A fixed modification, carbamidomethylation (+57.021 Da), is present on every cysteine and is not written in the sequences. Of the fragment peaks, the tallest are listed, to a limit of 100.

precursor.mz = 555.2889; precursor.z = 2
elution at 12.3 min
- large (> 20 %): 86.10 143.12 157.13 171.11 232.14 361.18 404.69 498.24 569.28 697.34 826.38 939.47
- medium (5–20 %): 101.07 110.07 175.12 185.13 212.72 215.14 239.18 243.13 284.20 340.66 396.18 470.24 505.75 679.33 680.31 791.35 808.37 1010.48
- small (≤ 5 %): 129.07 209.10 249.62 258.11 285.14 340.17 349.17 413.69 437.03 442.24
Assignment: unidentified
Neutral mass: 1108.563 Da

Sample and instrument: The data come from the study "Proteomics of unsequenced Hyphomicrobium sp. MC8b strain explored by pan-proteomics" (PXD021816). The analysed material came from Hyphomicrobium sp. MC8b. Experimental condition: strain: MC8b; material: cells; medium: mineral minimal medium; time: exponential phase; genome: PRJEB40967. The enzyme used for digestion was trypsin. The experiment used Q Exactive HF as its mass spectrometer.